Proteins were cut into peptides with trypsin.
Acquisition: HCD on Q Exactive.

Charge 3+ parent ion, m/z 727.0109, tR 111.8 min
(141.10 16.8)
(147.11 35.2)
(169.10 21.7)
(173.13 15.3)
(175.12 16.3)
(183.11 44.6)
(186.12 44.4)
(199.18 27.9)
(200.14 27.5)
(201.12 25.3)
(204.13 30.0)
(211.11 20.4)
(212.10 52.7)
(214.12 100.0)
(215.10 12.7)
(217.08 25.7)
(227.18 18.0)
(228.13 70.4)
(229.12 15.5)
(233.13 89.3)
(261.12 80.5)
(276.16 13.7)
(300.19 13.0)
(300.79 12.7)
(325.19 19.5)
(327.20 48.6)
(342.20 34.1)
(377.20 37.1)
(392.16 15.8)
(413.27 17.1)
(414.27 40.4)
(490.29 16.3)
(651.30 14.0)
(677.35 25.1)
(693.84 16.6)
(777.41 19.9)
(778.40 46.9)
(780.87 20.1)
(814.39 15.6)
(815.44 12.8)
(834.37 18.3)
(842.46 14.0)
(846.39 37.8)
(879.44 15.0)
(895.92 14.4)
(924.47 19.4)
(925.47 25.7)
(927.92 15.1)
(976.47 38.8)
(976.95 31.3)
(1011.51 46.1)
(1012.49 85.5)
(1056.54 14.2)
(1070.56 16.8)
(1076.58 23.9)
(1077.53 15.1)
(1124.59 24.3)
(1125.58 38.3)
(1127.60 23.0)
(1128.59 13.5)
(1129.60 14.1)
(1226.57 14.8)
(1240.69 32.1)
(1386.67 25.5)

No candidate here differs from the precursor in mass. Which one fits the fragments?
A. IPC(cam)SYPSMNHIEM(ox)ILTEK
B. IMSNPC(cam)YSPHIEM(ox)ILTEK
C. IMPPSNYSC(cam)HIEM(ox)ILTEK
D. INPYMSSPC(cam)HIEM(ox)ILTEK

Which one? D, INPYMSSPC(cam)HIEM(ox)ILTEK. b and y ions matched: 6 for A, 6 for B, 6 for C and 13 for D.

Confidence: 99%
Ions assigned: b2 228.13 | y14++ 846.39 | y3 377.20 | y1 147.11 | a2 200.14 | y11 1386.67 | b2-NH3 211.11 | y13++ 780.87 | b3 325.19 | y11++ 693.84 | y4 490.29 | int PYM 392.16 | y14-CH4SO++ 814.39 | y15++ 927.92 | y7 879.44 | y15-CH4SO++ 895.92 | y9 1129.60 | y16+++ 651.30 | y2 276.16